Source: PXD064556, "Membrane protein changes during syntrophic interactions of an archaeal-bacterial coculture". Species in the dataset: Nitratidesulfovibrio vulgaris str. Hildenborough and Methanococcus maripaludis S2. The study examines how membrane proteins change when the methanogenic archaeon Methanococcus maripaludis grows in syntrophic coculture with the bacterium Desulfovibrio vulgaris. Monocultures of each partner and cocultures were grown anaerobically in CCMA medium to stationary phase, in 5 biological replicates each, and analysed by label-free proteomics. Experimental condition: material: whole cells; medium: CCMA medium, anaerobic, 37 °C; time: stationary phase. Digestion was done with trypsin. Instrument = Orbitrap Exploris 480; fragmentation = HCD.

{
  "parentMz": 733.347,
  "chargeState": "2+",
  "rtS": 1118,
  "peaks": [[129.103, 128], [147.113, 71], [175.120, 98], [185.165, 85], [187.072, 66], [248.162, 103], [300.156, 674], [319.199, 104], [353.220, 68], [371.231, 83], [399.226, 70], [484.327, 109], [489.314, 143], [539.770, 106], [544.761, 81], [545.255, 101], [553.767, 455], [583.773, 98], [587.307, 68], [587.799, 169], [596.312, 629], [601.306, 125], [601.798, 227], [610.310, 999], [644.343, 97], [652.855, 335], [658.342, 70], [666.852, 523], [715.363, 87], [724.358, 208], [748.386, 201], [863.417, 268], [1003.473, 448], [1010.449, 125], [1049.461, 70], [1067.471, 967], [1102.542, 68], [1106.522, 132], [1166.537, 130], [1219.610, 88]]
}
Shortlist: {"ADLVGM[Oxidation]DGSDGLATK": 0.99}
Molecular formula: C59H100N16O25S
Bond coverage: 9 of 14
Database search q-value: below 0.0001
Source protein: Transporter, putative (DVU_0766, Q72E13)
Protein's organism: Nitratidesulfovibrio vulgaris
Order not shown by the fragments: A1-D2, G8-L12
Fragment matches: 147.113 is y1 +K, 248.162 is y2 +T, 319.199 is y3 +A, 748.386 is y8, 863.417 is y9 +D, 1010.449 is y10 +M[Oxidation], 1067.471 is y11 +G, 1166.537 is y12 +V, 583.773 is y12^2, 187.072 is b2 +AD, 300.156 is b3 +L, 399.226 is b4 +V, 129.103 is y1-H2O, 587.307 is y6-NH3, 1003.473 is y11-CH4SO, 1049.461 is y11-H2O, 1102.542 is y12-CH4SO, 371.231 is a4